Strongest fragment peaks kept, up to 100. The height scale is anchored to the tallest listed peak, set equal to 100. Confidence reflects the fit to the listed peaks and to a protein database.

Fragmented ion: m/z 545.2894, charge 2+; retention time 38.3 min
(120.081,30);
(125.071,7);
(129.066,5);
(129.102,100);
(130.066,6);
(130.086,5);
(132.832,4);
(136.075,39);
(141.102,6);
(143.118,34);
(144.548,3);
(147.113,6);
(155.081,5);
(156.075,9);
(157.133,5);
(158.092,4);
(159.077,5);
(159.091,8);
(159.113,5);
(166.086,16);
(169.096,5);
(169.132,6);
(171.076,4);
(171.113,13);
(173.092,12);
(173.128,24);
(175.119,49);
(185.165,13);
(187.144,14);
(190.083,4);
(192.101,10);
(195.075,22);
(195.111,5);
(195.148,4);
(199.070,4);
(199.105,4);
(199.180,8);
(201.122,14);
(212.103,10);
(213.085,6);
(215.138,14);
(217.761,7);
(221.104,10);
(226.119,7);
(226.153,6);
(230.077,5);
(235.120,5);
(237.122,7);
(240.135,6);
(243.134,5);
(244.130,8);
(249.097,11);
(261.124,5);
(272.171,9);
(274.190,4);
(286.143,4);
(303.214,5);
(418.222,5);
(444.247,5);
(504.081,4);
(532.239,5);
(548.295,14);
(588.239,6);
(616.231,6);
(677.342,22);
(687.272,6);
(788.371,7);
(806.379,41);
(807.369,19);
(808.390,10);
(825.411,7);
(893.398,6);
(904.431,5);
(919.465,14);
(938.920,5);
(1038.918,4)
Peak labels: 175.119 (y1), 303.214 (y2), 548.295 (y4), 677.342 (y5), 806.379 (y6), 919.465 (y7), 171.113 (b2), 158.092 (y1-17), 788.371 (y6-18), 143.118 (a2)
Peptide candidates: {"GLIEENMKR": "almost certain"}
Modifications: none
Theoretical neutral mass: 1088.5648 Da
Matched intensity: 24%
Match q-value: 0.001

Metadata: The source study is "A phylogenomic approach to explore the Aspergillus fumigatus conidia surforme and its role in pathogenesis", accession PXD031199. Experimental condition: material: conidial surface peptides (trypsin shaving); medium: potato dextrose agar. Digestion protease: trypsin. Data acquired on Q Exactive HF.